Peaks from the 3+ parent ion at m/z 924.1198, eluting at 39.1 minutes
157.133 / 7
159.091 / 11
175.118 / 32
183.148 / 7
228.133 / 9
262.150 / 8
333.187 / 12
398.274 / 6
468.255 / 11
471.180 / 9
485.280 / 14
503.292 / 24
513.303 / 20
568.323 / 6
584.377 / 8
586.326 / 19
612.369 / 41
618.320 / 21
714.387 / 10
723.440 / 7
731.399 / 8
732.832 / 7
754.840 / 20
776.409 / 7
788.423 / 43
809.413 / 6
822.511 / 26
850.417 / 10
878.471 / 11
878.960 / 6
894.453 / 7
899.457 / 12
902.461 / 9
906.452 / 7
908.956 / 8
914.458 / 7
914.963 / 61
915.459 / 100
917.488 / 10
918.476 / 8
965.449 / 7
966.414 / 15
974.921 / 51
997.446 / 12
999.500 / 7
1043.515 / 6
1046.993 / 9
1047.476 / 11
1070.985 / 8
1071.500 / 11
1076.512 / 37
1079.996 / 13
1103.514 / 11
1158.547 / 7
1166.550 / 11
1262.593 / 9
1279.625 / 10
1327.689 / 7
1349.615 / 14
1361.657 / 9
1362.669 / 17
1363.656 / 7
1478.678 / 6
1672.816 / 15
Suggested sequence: VDKGLVPLPGSNDESWC[Carbamidomethyl]QGLDGLASR [near certain, 99%]
Molecular formula: C118H188N34O41S
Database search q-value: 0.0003
Precursor neutral mass: 2769.338 Da
Residues whose order the peaks leave open: V1-L5, P7-L8, P9-D13, C17-Q18, G22-L23
Peak identities:
mz,ion
159.091,imm(W)
175.118,y1
262.150,y2
333.187,y3
398.274,int(KGLV)
471.180,int(PGSND)
485.280,y5-H2O
503.292,y5
513.303,b5
584.377,a6
612.369,b6
618.320,y6
714.387,y7-NH3
731.399,y7
788.423,y8
822.511,b8
899.457,y9-NH3
966.414,y18-NH3²⁺
974.921,y18²⁺
1070.985,y20-H2O²⁺
1076.512,y10
1079.996,y20²⁺
1262.593,y11
1349.615,y12
1478.678,y13

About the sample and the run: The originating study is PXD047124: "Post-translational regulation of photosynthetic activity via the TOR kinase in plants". The biological source of the sample is Nicotiana benthamiana. Sample conditions: material: leaf; treatment: vehicle (DMSO). Enzyme: trypsin. Note that the data were acquired on Q Exactive with HCD fragmentation.